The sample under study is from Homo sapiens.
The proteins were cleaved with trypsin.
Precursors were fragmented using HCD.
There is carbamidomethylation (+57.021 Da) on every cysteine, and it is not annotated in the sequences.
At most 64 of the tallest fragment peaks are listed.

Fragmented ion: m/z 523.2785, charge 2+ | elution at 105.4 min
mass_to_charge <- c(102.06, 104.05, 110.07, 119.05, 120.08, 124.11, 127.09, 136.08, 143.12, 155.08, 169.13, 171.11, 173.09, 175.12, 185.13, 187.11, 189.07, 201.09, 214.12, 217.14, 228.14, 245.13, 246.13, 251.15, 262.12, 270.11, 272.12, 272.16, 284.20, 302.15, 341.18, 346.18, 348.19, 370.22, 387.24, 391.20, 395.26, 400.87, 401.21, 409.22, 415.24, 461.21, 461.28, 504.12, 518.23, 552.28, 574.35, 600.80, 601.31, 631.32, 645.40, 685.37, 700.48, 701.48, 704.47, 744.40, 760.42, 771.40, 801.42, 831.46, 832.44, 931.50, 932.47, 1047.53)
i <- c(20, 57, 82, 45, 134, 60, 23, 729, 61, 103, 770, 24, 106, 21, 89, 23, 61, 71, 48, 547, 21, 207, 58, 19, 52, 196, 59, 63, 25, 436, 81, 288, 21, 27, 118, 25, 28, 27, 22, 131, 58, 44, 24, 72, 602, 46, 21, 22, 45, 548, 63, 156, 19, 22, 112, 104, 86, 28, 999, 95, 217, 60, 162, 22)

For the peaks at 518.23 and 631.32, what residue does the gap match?
Between the peaks lies a gap of 113.09, matching leucine or isoleucine (L/I), for which the residue mass is 113.08.

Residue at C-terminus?
R, arginine.

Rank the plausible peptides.
LMGLLGDNGR
How sure: 99%

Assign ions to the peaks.
175.12 is y1 +R; 346.18 is y3 +NG; 461.21 is y4 +D; 518.23 is y5 +G; 631.32 is y6 +L; 744.40 is y7 +L; 801.42 is y8 +G; 932.47 is y9 +M; 245.13 is b2 +LM; 302.15 is b3 +G; 415.24 is b4 +L; 217.14 is a2; 387.24 is a4; 143.12 is int GL-28; 171.11 is int GL; 189.07 is int MG; 284.20 is int GLL; 104.05 is immonium M

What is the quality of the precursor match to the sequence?
The error is +3.7 ppm relative to the theoretical m/z of 523.2766.

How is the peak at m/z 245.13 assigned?
At m/z 245.13: b2, corresponding to the first 2 residues (LM), charge 1+.